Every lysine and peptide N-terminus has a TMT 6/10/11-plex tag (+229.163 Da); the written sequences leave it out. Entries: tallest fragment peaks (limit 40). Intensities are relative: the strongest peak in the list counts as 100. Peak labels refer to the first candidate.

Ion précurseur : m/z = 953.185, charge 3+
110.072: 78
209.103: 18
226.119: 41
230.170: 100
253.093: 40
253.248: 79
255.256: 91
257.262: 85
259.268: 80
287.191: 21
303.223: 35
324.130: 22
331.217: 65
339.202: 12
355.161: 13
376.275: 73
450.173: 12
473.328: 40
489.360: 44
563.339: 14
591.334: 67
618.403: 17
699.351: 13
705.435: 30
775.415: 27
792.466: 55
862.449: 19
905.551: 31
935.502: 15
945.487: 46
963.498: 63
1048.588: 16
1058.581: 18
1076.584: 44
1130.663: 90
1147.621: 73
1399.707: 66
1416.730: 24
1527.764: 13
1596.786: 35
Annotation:
110.072  imm(H)
209.103  int. AH
226.119  int. PQ
230.170  cleaved tag
253.093  int. HD
303.223  a1
324.130  int. AHD
331.217  b1
339.202  int. LPQ
376.275  y1
489.360  y2
563.339  a3
591.334  b3
618.403  y3
705.435  y4
775.415  b5
792.466  y5
862.449  b6
905.551  y6
935.502  a7
945.487  b7-H2O
963.498  b7
1048.588  a8
1058.581  b8-H2O
1076.584  b8
1130.663  y8
1147.621  b9
1399.707  b11
1527.764  b12
1596.786  b13-H2O
Sequences that fit:
- TPYPSSTIAHDQSLPQLSSEIK, 0.99
Mods: only the fixed ones | Formula: C121[13C]8H207N29[15N]2O41 | Bonds covered: 16 of 21

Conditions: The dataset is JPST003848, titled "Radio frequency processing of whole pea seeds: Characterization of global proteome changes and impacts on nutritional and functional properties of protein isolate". This sample is of Lathyrus oleraceus subsp. oleraceus origin. Experimental condition: material: seed protein isolate. Protease used: trypsin. Note that the instrument was Q Exactive.